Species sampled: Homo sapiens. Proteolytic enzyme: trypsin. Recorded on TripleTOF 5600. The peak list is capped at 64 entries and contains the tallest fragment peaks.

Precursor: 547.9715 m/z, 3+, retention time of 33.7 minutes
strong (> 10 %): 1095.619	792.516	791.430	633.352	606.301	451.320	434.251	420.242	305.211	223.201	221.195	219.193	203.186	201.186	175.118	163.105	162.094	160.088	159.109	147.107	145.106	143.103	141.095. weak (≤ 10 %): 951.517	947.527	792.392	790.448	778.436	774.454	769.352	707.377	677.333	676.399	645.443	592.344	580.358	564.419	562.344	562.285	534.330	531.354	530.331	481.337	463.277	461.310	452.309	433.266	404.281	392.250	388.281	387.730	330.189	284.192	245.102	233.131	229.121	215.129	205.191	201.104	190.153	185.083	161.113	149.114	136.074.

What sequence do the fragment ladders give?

The 3+ precursor ion, m/z 547.9715, has neutral mass 1640.893 Da.

y series (read from the C-terminus; start 19.018, water plus a proton):
y1 451.320: +432.302 = K(+304.21)
y2 580.358: +129.038 = E
y4 774.454: +194.096 = a gap (could be G + H, or P + P, in either order)
How far from the last y ion to MH+? 867.45 = residues left unassigned

b-ion series, N-terminus onward, starting at 1.007 (a proton):
b1 434.251: +433.244 = E with the terminal +304.21
b3 606.301: +172.050 = a gap (could be D + G, in either order)
b4 769.352: +163.051 = Y

From b 769.352, y 774.454 and the neutral mass: 99.10 = V

Sequence with mass gaps: (+304.21)-E[172.050 Da]YV[194.096 Da]EK(+304.21).

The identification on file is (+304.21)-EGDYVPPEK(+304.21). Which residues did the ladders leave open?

172.050 Da is GD, whose residues add up to 172.048.
194.096 Da is PP, whose residues add up to 194.106.
Peptide mass: 1640.887 Da (calculated).

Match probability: 98%
What each peak is: y1 (451.32), y2 (580.36), y4 (774.45), y4^2 (387.73), b1 (434.25), b3 (606.30), b4 (769.35), y2-18 (562.34), a2 (463.28), Y immonium (136.07), tag ion (305.21)